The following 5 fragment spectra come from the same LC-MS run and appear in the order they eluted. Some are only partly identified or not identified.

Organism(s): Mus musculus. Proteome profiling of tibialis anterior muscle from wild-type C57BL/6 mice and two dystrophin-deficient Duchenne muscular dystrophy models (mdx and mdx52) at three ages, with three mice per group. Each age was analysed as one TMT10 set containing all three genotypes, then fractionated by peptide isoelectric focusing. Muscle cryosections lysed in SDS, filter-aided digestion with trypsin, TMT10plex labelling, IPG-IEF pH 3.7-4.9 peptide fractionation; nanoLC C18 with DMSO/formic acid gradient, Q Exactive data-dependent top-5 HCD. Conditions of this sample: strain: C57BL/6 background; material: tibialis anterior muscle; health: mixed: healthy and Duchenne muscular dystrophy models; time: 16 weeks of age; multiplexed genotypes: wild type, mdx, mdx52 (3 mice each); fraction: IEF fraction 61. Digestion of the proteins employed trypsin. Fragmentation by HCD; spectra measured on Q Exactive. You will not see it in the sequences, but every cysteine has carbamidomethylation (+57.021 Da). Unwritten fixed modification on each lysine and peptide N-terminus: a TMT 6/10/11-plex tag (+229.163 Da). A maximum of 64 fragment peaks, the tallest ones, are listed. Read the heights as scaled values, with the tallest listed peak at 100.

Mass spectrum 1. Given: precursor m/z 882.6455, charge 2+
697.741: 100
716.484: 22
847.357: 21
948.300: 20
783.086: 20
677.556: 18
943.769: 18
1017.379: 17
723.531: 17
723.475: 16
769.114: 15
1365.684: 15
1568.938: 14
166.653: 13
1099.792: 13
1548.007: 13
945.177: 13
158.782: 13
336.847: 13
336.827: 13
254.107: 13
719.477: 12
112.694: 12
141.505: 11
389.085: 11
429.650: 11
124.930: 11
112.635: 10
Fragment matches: nothing assigned
Leading candidate: no reliable match

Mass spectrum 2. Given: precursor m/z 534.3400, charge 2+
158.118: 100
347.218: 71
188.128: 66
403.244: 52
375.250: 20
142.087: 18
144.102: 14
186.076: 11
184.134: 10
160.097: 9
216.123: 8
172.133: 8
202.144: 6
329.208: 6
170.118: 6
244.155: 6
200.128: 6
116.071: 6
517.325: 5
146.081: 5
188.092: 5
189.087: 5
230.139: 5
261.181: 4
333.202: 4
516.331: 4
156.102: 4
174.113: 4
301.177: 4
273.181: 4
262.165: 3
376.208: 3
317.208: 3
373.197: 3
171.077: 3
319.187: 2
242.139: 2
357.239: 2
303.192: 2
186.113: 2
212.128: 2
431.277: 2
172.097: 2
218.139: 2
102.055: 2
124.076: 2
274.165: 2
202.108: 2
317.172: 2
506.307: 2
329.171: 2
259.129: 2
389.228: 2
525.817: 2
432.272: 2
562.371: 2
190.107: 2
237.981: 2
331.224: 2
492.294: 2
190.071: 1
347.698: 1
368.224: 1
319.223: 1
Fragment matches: nothing assigned
Leading candidate: unidentified

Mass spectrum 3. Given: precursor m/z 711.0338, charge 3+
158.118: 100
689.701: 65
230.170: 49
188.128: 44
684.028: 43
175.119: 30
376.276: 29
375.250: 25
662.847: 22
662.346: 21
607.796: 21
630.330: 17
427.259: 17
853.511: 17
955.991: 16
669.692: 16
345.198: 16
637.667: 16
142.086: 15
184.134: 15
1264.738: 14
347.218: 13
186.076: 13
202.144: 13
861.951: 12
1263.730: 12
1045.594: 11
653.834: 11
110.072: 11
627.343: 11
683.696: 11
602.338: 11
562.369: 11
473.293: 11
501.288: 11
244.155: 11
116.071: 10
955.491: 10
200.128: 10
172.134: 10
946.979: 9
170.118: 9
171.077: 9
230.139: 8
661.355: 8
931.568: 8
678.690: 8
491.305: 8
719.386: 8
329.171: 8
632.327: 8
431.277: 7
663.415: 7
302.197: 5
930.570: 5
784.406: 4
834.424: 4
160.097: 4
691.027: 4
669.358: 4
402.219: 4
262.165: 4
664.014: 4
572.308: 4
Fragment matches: 175.119 = y1+, 853.511 = y5+, 427.259 = y5++, 627.343 = y8++, 345.198 = b1+, 402.219 = b2+, 501.288 = b3+, 630.330 = b4+, 669.358 = y9-NH3++, 473.293 = a3+, 602.338 = a4+, 689.701 = precursor-CH4SO+++, 230.170 = whole tag
Leading candidate: DGVEM(ox)TREDSYKAR
Estimated confidence: moderate

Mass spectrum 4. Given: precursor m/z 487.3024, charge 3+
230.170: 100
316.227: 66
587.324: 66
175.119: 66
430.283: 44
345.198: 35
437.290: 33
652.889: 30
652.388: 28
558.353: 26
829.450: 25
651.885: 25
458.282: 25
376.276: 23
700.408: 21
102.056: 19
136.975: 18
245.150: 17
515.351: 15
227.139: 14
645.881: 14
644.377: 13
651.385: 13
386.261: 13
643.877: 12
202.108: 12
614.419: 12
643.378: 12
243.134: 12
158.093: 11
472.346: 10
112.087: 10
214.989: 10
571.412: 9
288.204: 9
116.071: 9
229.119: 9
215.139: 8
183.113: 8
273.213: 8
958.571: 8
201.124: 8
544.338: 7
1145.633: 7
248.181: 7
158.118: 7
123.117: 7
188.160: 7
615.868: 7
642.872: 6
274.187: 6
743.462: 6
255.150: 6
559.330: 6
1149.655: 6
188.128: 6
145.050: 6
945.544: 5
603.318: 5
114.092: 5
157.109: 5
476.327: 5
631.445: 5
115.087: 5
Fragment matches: 376.276 = y1+, 631.445 = y3+, 316.227 = y3++, 558.353 = y7++, 345.198 = b1+, 458.282 = b2+, 700.408 = b4+, 829.450 = b5+, 515.351 = y2-NH3+, 614.419 = y3-NH3+, 743.462 = y4-NH3+, 430.283 = a2+, 102.056 = imm E, 112.087 = imm R-NH3, 230.170 = whole tag
Leading candidate: DLIEEVRK
Estimated confidence: very low
Next best: DLEIEVRK (very low)

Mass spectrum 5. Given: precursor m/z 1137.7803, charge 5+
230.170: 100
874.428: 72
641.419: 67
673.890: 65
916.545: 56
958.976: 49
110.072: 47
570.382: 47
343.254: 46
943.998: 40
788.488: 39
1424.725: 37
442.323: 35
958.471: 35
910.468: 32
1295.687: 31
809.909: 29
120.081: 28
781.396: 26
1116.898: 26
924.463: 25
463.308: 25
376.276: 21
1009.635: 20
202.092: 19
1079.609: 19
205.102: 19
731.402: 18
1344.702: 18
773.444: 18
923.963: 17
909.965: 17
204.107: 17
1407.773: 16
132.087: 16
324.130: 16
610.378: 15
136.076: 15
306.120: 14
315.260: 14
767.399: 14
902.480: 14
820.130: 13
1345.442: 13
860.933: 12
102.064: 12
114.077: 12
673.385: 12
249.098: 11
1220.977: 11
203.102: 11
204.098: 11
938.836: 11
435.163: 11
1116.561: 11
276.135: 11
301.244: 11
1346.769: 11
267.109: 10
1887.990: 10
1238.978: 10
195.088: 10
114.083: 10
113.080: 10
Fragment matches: nothing assigned
Leading candidate: unidentified